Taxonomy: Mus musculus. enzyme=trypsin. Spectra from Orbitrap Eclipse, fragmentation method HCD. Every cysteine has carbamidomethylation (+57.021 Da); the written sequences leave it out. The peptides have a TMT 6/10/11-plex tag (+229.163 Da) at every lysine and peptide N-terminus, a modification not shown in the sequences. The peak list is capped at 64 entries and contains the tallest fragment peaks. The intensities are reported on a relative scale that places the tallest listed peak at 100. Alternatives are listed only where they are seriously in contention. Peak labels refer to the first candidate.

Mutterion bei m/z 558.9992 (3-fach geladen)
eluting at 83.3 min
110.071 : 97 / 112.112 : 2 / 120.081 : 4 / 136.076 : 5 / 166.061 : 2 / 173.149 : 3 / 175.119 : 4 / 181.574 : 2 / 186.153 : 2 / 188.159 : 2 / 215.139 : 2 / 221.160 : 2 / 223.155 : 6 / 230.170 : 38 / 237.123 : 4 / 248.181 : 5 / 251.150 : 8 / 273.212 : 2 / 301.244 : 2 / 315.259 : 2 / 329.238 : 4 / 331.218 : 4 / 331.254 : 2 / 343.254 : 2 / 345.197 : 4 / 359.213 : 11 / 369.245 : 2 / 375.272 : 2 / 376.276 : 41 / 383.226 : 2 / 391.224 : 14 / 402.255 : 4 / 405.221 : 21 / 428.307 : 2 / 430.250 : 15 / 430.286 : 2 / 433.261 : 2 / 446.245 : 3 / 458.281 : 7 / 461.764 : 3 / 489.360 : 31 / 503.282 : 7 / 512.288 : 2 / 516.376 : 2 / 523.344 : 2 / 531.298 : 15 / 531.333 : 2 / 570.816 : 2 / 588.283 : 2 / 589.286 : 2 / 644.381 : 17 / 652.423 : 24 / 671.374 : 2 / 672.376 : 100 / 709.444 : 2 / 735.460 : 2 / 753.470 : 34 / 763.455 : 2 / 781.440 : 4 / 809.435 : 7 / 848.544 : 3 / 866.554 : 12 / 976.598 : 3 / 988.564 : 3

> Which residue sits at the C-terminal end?
Residue: lysine (K).

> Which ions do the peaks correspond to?
376.276 y1 +K; 489.360 y2 +L; 652.423 y3 +Y; 753.470 y4 +T; 866.554 y5 +L; 359.213 b1 +E; 430.250 b2 +A; 672.376 b4 +EL; 809.435 b5 +H; 405.221 b5²⁺; 461.764 b6²⁺ +L; 512.288 b7²⁺ +T; 735.460 y4-H2O; 848.544 y5-H2O; 503.282 b7-H2O²⁺; 331.218 a1; 402.255 a2; 531.298 a3; 644.381 a4; 781.440 a5; 215.139 internal LT; 223.155 internal LH-CO; 251.150 internal LH; 110.071 immonium H; 136.076 immonium Y; 230.170 tag ion

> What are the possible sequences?
EAELHLTYLK
Estimated probability: 99%

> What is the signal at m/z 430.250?
You are looking at b2 at m/z 430.250, which corresponds to the first 2 residues (EA), charge 1+.

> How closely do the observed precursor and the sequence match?
The calculated value is m/z 558.9992, and the resulting error is 0.0 ppm.